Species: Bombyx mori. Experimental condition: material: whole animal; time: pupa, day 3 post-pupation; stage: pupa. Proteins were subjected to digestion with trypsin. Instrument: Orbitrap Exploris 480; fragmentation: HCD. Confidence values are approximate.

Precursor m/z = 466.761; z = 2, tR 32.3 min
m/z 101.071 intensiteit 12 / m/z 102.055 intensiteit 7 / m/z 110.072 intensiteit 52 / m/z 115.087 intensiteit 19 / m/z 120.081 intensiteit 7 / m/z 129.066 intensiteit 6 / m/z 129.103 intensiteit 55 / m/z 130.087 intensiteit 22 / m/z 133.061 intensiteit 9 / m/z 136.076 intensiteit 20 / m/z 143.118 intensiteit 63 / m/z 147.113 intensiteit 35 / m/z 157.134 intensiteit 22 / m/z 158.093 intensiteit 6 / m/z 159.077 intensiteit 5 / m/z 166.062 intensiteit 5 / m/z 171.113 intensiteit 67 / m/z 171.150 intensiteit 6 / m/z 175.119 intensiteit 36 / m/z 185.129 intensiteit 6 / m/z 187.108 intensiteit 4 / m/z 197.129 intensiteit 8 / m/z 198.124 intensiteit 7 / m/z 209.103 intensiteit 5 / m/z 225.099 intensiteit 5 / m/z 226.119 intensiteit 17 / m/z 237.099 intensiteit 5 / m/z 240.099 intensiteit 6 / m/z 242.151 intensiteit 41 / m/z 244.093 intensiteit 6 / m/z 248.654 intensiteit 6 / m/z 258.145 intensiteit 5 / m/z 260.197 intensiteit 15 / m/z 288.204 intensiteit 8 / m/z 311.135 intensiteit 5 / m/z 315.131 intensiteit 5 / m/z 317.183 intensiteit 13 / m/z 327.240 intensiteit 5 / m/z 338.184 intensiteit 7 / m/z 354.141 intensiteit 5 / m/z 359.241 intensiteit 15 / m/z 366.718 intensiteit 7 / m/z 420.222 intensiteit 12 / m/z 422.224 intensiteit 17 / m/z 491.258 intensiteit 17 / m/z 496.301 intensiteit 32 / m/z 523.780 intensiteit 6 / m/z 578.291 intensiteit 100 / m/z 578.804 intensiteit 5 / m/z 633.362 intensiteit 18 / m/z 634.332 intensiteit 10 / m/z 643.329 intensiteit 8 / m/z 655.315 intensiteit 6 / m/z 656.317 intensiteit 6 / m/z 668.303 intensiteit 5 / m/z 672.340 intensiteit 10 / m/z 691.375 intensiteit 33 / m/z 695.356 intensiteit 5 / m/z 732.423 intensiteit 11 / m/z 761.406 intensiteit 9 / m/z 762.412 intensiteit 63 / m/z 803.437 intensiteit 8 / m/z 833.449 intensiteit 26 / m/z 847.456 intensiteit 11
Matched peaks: 578.29 -> y6 | 171.11 -> b2 | 143.12 -> a2 | 762.41 -> y8 | 242.15 -> b3 | 175.12 -> y1 | 691.38 -> y7 | 833.45 -> y9 | 157.13 -> int AI-CO | 491.26 -> y5 | 420.22 -> y4 | 185.13 -> int AI | 158.09 -> y1-NH3 | 159.08 -> int SA
Putative peptide: VAAISASGTR
Estimated confidence: high, 99%
PTMs: none
Chemical formula: C38H69N13O14
Calculated mass: 931.5087 Da
Explained intensity: 46%
Backbone bonds with an ion: 7 of 9
From protein: KAL-1 (kal-1, Q8WS93)
Location: 204-213
Organism: Bombyx mori
Neutral mass: 931.507 Da
Order taken from the database: S7-T9